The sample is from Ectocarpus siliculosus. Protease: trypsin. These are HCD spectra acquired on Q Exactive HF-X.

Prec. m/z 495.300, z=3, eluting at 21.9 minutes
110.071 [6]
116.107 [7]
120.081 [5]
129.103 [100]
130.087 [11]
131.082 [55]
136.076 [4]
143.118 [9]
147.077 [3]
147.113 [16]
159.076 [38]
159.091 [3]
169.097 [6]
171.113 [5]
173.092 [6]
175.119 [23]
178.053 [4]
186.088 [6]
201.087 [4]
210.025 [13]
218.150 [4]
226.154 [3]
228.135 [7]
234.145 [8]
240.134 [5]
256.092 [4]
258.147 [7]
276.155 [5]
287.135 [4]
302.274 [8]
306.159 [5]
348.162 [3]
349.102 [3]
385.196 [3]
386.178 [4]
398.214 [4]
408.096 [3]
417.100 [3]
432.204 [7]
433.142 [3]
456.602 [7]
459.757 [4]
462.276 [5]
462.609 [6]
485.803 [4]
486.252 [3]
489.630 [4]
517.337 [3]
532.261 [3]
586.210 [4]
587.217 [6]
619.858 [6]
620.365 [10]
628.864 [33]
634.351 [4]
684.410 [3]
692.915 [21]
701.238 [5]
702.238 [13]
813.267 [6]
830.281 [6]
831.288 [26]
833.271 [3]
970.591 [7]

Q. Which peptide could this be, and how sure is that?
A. VKGQTPKIDKIEK
Confidence in the match: very strong
Competing matches: none

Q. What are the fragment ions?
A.
129.10	y1-H2O
628.86	y11++
692.92	y12++
147.11	y1
130.09	y1-NH3
970.59	y8
258.15	y2-H2O
462.61	y12+++ isotope
619.86	y11-H2O++
276.16	y2
462.28	y12+++
489.63	p-NH3+++
485.80	y8++
684.41	y12-NH3++
517.34	y4